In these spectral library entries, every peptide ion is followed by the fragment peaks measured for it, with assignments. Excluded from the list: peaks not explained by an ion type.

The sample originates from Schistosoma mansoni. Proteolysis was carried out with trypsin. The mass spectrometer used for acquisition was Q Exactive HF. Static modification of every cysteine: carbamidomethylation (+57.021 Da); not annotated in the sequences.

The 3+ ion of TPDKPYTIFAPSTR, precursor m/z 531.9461
120.08	526	imm F
136.08	104	imm Y
158.09	32	y1-NH3+
171.11	63	a2+
175.12	186	y1+
197.13	37	int. TI-H2O
199.11	39	b2+
215.14	76	int. TI
230.63	44	y4++
276.17	30	y2+
341.18	57	int. PDK
344.16	35	int. PYT-H2O
362.17	55	int. PYT
363.20	110	y3+
442.23	75	b4+
443.22	192	y4-NH3+
460.25	999	y4+
514.27	29	y5-NH3+
660.35	34	y6-H2O+
678.36	994	y6+
702.35	33	b6+
785.38	154	b7-H2O+
791.44	82	y7+
803.39	225	b7+
892.49	38	y8+
898.47	35	b8-H2O+
916.48	105	b8+
P(correct): 99%

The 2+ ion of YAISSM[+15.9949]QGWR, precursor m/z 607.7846
84.04	90	imm Q-NH3
86.10	999	imm L/I
101.07	65	imm Q
136.08	850	imm Y
175.12	87	y1+
207.11	454	a2+
235.11	455	b2+
361.20	86	y2+
546.27	69	y4+
716.35	202	y6-CH4SO+
780.34	124	y6+
803.38	888	y7-CH4SO+
867.37	693	y7+
916.46	356	y8-CH4SO+
980.46	132	y8+
P(correct): 99%

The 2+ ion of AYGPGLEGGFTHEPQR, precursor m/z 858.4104
136.08	89	imm Y
175.12	215	y1+
212.10	124	int. GPG
400.23	619	y3+
529.27	104	y4+
666.33	136	y5+
767.38	121	y6+
914.44	156	y7+
971.47	154	y8+
1028.49	976	y9+
1157.53	999	y10+
1270.61	151	y11+
1327.64	104	y12+
P(correct): 99%

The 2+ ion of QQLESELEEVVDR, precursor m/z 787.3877
158.09	57	y1-NH3+
175.12	537	y1+
215.14	63	int. LE-CO
239.11	240	b2-H2O+
240.10	256	b2-NH3+
242.15	77	int. QL
243.13	124	int. LE
257.12	78	b2+
353.18	231	b3-NH3+
746.37	156	y6+
859.45	443	y7+
988.49	175	y8+
1075.53	667	y9+
1186.56	162	y10-H2O+
1204.56	547	y10+
1317.65	999	y11+
P(correct): 99%